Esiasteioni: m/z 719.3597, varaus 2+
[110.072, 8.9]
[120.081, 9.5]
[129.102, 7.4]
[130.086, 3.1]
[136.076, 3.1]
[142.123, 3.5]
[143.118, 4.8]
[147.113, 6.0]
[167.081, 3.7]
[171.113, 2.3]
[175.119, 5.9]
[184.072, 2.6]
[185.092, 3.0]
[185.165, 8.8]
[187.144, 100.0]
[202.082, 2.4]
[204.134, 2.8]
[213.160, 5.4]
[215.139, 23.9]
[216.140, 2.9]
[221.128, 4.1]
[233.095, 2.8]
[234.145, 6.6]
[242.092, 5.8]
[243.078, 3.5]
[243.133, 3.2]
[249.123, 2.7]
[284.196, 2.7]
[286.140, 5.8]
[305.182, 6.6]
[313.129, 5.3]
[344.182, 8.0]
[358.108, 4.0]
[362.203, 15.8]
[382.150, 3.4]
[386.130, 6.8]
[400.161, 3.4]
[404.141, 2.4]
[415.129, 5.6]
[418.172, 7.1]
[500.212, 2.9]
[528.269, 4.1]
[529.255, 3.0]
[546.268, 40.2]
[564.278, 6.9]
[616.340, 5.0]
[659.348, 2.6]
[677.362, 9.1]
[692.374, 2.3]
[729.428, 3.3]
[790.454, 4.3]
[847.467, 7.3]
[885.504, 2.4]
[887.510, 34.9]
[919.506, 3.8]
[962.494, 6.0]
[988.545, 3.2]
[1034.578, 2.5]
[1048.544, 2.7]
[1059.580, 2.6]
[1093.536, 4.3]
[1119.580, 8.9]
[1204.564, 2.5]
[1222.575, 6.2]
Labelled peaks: {"147.11": "y(1) +K", "234.15": "y(2) +S", "305.18": "y(3) +A", "362.20": "y(4) +G", "1093.54": "y(10)", "1222.58": "y(11) +E", "215.14": "b(2) +TI", "344.18": "b(3) +E", "129.10": "y(1)-H2O", "130.09": "y(1)-NH3", "1204.56": "y(11)-H2O", "187.14": "a(2)", "284.20": "internal-GLL", "286.14": "internal-DGL"}
First choice: TIEM[Oxidation]DGLLWGASK via the M+1 peak
Probability: 85%
Formula: C63H101N15O21S | Backbone bonds with an ion: 6 of 12 | Observed mass: 1436.705 Da (M+1 peak) | Residues whose order the peaks leave open: T1-I2, M4-W9

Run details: The study's record names Spodoptera frugiperda and Trichoplusia ni. The sample: strain: Sf21; material: cells; extract: tryptic peptides, high pH reversed-phase prefractionated; method: MaxQuant Andromeda peak list, HCD FTMS. Proteolytic enzyme: trypsin. The peak lists were processed by MaxQuant, which moves fragments of known charge to their 1+ m/z.